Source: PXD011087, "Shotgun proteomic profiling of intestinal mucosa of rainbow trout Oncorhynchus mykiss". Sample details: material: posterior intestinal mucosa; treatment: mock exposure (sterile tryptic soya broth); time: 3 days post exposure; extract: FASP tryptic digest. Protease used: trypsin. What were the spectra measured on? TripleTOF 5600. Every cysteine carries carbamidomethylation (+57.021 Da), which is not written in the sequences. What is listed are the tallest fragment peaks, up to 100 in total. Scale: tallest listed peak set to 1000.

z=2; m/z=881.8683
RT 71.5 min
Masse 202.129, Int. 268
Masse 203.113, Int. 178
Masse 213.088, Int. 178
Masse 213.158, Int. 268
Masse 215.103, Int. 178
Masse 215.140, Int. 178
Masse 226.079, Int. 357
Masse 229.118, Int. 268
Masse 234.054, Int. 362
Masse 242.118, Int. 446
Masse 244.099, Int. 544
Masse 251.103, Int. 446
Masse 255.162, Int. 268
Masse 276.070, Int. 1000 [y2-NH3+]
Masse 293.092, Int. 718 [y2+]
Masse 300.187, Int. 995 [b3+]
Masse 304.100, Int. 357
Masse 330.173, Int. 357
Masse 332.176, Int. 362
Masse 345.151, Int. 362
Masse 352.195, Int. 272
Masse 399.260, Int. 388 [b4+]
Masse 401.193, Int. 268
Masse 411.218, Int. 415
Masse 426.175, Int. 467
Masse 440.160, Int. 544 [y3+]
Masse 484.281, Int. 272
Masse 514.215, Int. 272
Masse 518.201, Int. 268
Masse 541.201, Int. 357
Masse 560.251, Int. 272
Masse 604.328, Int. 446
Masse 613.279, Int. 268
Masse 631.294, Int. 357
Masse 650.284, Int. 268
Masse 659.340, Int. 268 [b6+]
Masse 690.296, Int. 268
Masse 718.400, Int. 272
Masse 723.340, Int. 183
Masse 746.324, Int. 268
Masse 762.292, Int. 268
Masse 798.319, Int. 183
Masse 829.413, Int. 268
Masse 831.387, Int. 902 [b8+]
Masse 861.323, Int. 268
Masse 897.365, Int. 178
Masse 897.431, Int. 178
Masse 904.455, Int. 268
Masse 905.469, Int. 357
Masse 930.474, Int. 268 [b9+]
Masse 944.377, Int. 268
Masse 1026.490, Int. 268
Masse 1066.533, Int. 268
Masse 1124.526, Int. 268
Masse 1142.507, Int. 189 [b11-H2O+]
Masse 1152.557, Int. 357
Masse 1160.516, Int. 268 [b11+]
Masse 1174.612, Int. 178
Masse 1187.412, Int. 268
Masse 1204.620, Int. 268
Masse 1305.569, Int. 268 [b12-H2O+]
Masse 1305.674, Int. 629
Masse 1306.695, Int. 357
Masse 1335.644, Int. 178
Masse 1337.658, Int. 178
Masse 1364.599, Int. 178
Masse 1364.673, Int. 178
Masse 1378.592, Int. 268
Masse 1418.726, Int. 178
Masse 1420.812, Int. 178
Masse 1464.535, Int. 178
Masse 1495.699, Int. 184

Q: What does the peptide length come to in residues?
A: Number of residues: 15.

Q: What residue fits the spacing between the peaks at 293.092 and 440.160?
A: Gap: 147.068 | Match: phenylalanine (F) | Residue mass: 147.068

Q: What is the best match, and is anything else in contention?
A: TVVVEMGDVDDYFNC
Estimated confidence: 99%

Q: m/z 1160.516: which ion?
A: The ion at m/z 1160.516 is b11+, corresponding to the first 11 residues (TVVVEMGDVDD), charge 1+.

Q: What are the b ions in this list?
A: b3, b4, b6, b8, b9 and b11.